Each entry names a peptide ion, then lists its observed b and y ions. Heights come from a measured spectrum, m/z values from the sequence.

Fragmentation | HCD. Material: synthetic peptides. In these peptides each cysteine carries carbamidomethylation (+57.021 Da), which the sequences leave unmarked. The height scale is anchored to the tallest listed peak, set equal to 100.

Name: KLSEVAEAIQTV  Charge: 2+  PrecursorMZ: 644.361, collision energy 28
```
118.086|13.0 <y1>
219.134|100.0 <y2>
242.186|3.3 <b2>
329.218|2.0 <b3>
347.193|27.8 <y3>
379.208|4.0 <b7^2>
414.727|22.5 <b8^2>
458.261|4.5 <b4>
460.277|2.7 <y4>
471.269|13.9 <b9^2>
531.314|2.1 <y5>
535.298|9.3 <b10^2>
557.329|17.6 <b5>
585.822|35.9 <b11^2>
628.366|12.1 <b6>
660.356|1.1 <y6>
731.393|2.0 <y7>
757.409|25.9 <b7>
828.446|80.2 <b8>
941.530|90.7 <b9>
1069.589|62.7 <b10>
1170.636|4.0 <b11>
```

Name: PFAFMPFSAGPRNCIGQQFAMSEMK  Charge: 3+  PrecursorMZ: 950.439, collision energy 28
```
147.113|4.1 <y1>
245.128|34.2 <b2>
278.153|7.4 <y2>
316.166|48.4 <b3>
463.234|32.1 <b4>
494.228|6.5 <y4>
594.274|19.0 <b5>
625.268|5.6 <y5>
696.305|3.5 <y6>
927.426|7.4 <y16^2>
962.945|3.6 <y17^2>
971.432|2.5 <y8>
1006.461|4.7 <y18^2>
1079.995|5.8 <y19^2>
1113.025|3.9 <b20^2>
1128.522|100.0 <y20^2>
1194.042|23.5 <y21^2>
1267.576|18.1 <y22^2>
1303.095|30.6 <y23^2>
1376.629|6.3 <y24^2>
```

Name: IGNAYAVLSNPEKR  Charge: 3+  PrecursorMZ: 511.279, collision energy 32
```
152.111|0.9 <y2^2>
171.113|29.5 <b2>
175.119|12.1 <y1>
265.158|8.0 <y4^2>
285.156|17.3 <b3>
303.214|21.4 <y2>
322.180|3.0 <y5^2>
356.193|9.9 <b4>
365.696|5.9 <y6^2>
422.238|17.4 <y7^2>
432.257|0.8 <y3>
471.772|22.6 <y8^2>
507.291|32.5 <y9^2>
519.256|5.6 <b5>
529.309|38.9 <y4>
588.822|43.6 <y10^2>
590.293|4.1 <b6>
624.341|24.3 <y11^2>
643.352|24.7 <y5>
681.362|24.3 <y12^2>
689.362|4.1 <b7>
709.873|100.0 <y13^2>
730.384|84.5 <y6>
843.468|90.0 <y7>
942.537|46.1 <y8>
1013.574|49.1 <y9>
1176.637|12.7 <y10>
1247.674|0.9 <y11>
```

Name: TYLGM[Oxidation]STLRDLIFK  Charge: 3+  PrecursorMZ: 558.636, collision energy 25
```
147.113|1.9 <y1>
265.118|22.7 <b2>
294.181|4.0 <y2>
378.202|2.0 <b3>
407.265|0.2 <y3>
520.349|1.3 <y4>
546.824|1.0 <y9^2>
620.342|2.1 <y10^2>
648.853|35.4 <y11^2>
705.395|100.0 <y12^2>
786.926|7.7 <y13^2>
```

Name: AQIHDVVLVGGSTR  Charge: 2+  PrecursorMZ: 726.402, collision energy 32
```
175.119|8.0 <y1>
200.103|67.8 <b2>
276.167|2.3 <y2>
313.187|7.8 <b3>
363.199|0.9 <y3>
420.220|5.4 <y4>
450.246|17.0 <b4>
477.242|36.3 <y5>
565.273|29.3 <b5>
570.312|72.9 <y11^2>
576.310|29.1 <y6>
626.854|14.4 <y12^2>
664.341|20.3 <b6>
689.394|46.0 <y7>
690.883|1.8 <y13^2>
763.410|14.5 <b7>
788.462|62.2 <y8>
876.494|7.8 <b8>
887.531|57.6 <y9>
975.562|4.3 <b9>
1002.558|100.0 <y10>
1139.617|55.1 <y11>
1252.701|16.1 <y12>
```

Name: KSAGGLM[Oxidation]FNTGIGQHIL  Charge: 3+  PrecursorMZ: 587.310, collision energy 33
```
132.102|65.6 <y1>
216.134|7.5 <b2>
245.186|17.5 <y2>
257.653|2.2 <b6^2>
284.166|2.6 <y5^2>
287.171|5.8 <b3>
331.171|32.9 <b7^2>
340.708|5.8 <y6^2>
344.193|4.9 <b4>
382.245|56.0 <y3>
401.214|16.6 <b5>
419.743|2.7 <y8^2>
461.726|3.8 <b9^2>
510.303|4.9 <y4>
512.250|16.9 <b10^2>
514.298|100.0 <b6>
540.761|2.5 <b11^2>
567.325|73.9 <y5>
625.814|2.9 <b13^2>
661.334|51.7 <b7>
680.409|18.7 <y6>
737.430|44.1 <y7>
808.402|17.7 <b8>
838.478|17.1 <y8>
922.445|12.3 <b9>
952.521|5.2 <y9>
1080.514|7.8 <b11>
1099.589|2.7 <y10>
```

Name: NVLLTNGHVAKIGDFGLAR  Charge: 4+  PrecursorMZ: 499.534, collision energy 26
```
175.119|3.2 <y1>
214.119|27.7 <b2>
246.156|0.6 <y2>
327.203|6.3 <b3>
416.262|6.1 <y4>
424.735|2.7 <y8^2>
428.579|1.5 <y12^3>
447.586|0.8 <y13^3>
485.600|6.6 <y14^3>
488.782|1.2 <y9^2>
519.283|35.4 <y15^3>
524.301|8.0 <y10^2>
546.298|0.9 <b16^3>
556.978|55.2 <y16^3>
563.330|8.8 <y5>
573.835|4.7 <y11^2>
594.672|100.0 <y17^3>
642.365|7.0 <y12^2>
670.875|7.3 <y13^2>
678.357|4.4 <y6>
727.897|11.1 <y14^2>
735.378|14.8 <y7>
778.421|51.3 <y15^2>
834.963|10.0 <y16^2>
848.462|6.0 <y8>
849.458|1.4 <b8>
976.557|0.9 <y9>
1047.595|1.2 <y10>
```

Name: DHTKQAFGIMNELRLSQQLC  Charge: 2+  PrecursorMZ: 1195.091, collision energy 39
```
179.048|13.6 <y1>
253.093|100.0 <b2>
292.133|2.7 <y2>
354.141|28.6 <b3>
420.191|1.9 <y3>
482.236|4.9 <b4>
610.294|8.6 <b5>
681.331|5.1 <b6>
828.400|1.5 <b7>
904.467|2.9 <y7>
998.505|1.5 <b9>
1017.551|14.4 <y8>
1146.594|4.3 <y9>
1260.636|4.8 <y10>
1391.677|11.8 <y11>
1504.761|4.5 <y12>
1561.782|19.1 <y13>
1708.851|15.6 <y14>
1779.888|14.0 <y15>
1907.947|8.2 <y16>
```

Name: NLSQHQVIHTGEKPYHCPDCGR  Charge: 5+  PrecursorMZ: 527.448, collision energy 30
```
175.119|2.6 <y1>
228.134|19.6 <b2>
232.140|2.4 <y2>
302.629|23.4 <y5^2>
382.644|16.3 <y6^2>
387.824|12.5 <y9^3>
392.171|38.2 <y3>
451.174|11.8 <y7^2>
507.198|9.9 <y4>
526.226|9.2 <y13^3>
571.912|24.9 <y14^3>
580.284|11.9 <b5>
581.232|26.9 <y9^2>
604.251|100.0 <y5>
609.607|3.7 <y15^3>
642.630|8.5 <y16^3>
645.279|3.9 <y10^2>
677.327|9.5 <b17^3>
685.316|22.7 <y17^3>
731.002|33.2 <y18^3>
738.311|19.4 <y12^2>
764.281|27.3 <y6>
788.835|40.7 <y13^2>
857.365|15.1 <y14^2>
913.907|4.1 <y15^2>
1161.456|3.4 <y9>
```

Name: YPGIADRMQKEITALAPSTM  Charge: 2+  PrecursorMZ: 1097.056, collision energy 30
```
150.058|2.8 <y1>
251.106|18.0 <y2>
261.123|4.3 <b2>
318.145|7.7 <b3>
338.138|6.6 <y3>
431.229|7.2 <b4>
435.191|100.0 <y4>
502.266|2.1 <b5>
506.228|31.0 <y5>
580.798|1.5 <b10^2>
581.313|0.6 <y11^2>
617.293|3.4 <b6>
619.312|2.6 <y6>
645.319|5.1 <b11^2>
690.349|1.5 <y7>
701.861|5.6 <b12^2>
752.385|3.9 <b13^2>
773.394|6.6 <b7>
787.903|17.3 <b14^2>
788.913|5.5 <y14^2>
791.397|1.9 <y8>
844.445|18.4 <b15^2>
879.964|31.9 <b16^2>
904.435|3.3 <b8>
928.490|2.1 <b17^2>
966.998|1.8 <y18^2>
972.006|1.9 <b18^2>
1015.524|1.2 <y19^2>
1022.530|2.0 <b19^2>
1032.493|9.1 <b9>
1160.588|4.6 <b10>
1161.618|4.0 <y11>
1289.631|6.5 <b11>
1402.715|5.7 <b12>
1503.762|1.9 <b13>
1574.800|4.8 <b14>
1576.819|2.2 <y14>
1687.884|8.2 <b15>
1758.921|18.1 <b16>
1762.883|1.1 <y16>
```

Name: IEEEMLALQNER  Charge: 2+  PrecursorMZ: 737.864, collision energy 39
```
175.119|100.0 <y1>
243.134|36.9 <b2>
372.177|9.6 <b3>
418.204|7.1 <y3>
546.263|11.4 <y4>
659.347|20.8 <y5>
730.384|58.8 <y6>
843.468|31.0 <y7>
974.509|29.0 <y8>
1103.551|10.2 <y9>
1232.594|10.7 <y10>
```

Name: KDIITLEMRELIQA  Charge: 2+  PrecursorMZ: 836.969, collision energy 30
```
218.114|41.8 <y2>
244.129|44.1 <b2>
331.198|11.7 <y3>
357.213|63.0 <b3>
470.297|45.3 <b4>
571.345|17.3 <b5>
615.332|20.1 <b10^2>
671.874|54.8 <b11^2>
684.429|16.2 <b6>
728.416|58.3 <b12^2>
729.425|17.7 <y6>
792.445|60.0 <b13^2>
813.472|10.1 <b7>
860.466|42.9 <y7>
989.508|52.1 <y8>
1100.613|8.5 <b9>
1102.593|41.9 <y9>
1203.640|100.0 <y10>
1316.724|33.3 <y11>
1342.740|13.6 <b11>
1429.808|12.2 <y12>
1455.824|19.9 <b12>
```

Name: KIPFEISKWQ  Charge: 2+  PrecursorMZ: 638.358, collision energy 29
```
147.076|9.1 <y1>
242.186|19.2 <b2>
333.156|7.1 <y2>
339.239|0.6 <b3>
461.251|5.1 <y3>
469.243|1.2 <y7^2>
486.307|0.3 <b4>
517.769|100.0 <y8^2>
548.283|11.8 <y4>
565.324|1.9 <b9^2>
574.311|9.5 <y9^2>
615.350|1.0 <b5>
661.367|8.3 <y5>
728.434|1.4 <b6>
790.409|12.3 <y6>
815.466|1.2 <b7>
937.478|6.7 <y7>
943.561|3.1 <b8>
1034.531|43.8 <y8>
1129.641|1.6 <b9>
1147.615|1.9 <y9>
```